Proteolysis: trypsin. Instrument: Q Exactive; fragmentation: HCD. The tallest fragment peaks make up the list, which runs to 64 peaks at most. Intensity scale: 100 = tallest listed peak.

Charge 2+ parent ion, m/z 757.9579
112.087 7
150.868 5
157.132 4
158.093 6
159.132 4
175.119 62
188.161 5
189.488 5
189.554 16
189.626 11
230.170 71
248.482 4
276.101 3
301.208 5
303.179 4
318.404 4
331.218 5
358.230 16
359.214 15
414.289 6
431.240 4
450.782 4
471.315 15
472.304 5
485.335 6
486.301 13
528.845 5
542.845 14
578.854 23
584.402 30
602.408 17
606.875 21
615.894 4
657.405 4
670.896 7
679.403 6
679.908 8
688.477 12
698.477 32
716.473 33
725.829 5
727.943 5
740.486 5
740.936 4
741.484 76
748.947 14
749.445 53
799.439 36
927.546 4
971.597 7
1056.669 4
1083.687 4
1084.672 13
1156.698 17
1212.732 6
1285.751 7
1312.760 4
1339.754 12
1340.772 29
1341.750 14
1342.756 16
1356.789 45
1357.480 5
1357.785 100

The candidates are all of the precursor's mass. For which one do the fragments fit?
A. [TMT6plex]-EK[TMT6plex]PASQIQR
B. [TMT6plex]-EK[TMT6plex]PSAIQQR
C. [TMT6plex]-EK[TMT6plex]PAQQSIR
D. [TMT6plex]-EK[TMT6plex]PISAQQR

B, that is, [TMT6plex]-EK[TMT6plex]PSAIQQR.

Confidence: 99%
Fragment annotation:
imm(R-NH3): 112.087
y_1-NH3: 158.093
y_1: 175.119
whole tag: 230.170
y_2: 303.179
a_1: 331.218
b_1: 359.214
y_3: 431.240
b_4++: 450.782
b_5++: 486.301
b_6++: 542.845
y_8++: 578.854
b_7++: 606.875
b_8++: 670.896
a_2: 688.477
b_2: 716.473
prec-H2O++: 748.947
prec-NH3++: 749.445
y_7: 799.439
b_5: 971.597
b_6: 1084.672
y_8: 1156.698
b_7: 1212.732
b_8: 1340.772